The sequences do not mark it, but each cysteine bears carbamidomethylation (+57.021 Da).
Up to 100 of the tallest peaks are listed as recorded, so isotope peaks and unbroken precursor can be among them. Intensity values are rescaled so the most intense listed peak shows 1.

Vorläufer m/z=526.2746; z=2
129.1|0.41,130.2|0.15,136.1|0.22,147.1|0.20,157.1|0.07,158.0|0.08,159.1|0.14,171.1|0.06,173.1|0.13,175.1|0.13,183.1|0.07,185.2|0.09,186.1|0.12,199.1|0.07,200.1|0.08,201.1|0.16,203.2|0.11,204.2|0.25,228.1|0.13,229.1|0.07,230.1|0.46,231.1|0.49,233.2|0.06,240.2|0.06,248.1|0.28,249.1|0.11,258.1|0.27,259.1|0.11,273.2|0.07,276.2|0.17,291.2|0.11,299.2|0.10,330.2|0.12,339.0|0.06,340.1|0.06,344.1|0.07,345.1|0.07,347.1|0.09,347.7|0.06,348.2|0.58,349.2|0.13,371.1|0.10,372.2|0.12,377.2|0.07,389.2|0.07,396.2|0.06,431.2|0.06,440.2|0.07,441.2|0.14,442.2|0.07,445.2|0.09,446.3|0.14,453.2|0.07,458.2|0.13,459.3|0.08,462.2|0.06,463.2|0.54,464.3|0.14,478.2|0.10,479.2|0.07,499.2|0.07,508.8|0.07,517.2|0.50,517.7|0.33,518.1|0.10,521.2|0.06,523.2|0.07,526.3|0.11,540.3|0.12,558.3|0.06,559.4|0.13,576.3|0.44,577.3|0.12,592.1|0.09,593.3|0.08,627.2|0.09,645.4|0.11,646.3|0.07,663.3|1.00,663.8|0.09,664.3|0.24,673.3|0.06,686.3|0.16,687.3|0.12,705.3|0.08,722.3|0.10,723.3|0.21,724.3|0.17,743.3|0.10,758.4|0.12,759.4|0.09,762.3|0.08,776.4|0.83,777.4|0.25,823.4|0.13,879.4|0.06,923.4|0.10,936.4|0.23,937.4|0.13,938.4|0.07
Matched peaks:
m/z 147.1: y1
m/z 204.2: y2
m/z 291.2: y3
m/z 348.2: y4
m/z 463.2: y5
m/z 576.3: y6
m/z 663.3: y7
m/z 776.4: y8
m/z 923.4: y9
m/z 462.2: y9++
m/z 276.2: b2
m/z 389.2: b3
m/z 129.1: y1-H2O
m/z 186.1: y2-H2O
m/z 273.2: y3-H2O
m/z 330.2: y4-H2O
m/z 445.2: y5-H2O
m/z 558.3: y6-H2O
m/z 645.4: y7-H2O
m/z 258.1: b2-H2O
m/z 371.1: b3-H2O
m/z 372.2: b3-NH3
m/z 458.2: b4-H2O
m/z 686.3: b6-H2O
m/z 743.3: b7-H2O
m/z 248.1: a2
m/z 517.2: p-H2O++
m/z 464.3: y5 13C
m/z 577.3: y6 13C
m/z 777.4: y8 13C
Best hit: QFLSLDGSGK
Posterior probability: 99%
Molecular formula: C46H74N12O16; Monoisotopic mass: 1050.5346 Da; Precursor mass error: +0.1 ppm; Protein: Mannose-1-phosphate guanylyltransferase (GDP) (Tery_1856, Q114G2); Measured neutral mass: 1050.535 Da

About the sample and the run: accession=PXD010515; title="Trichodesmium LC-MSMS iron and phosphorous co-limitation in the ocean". The sample was sourced from Trichodesmium erythraeum IMS101. Experimental condition: strain: IMS101. The proteins were cleaved with trypsin. Spectra from Orbitrap Fusion. Fragment tolerance: 0.5 m/z.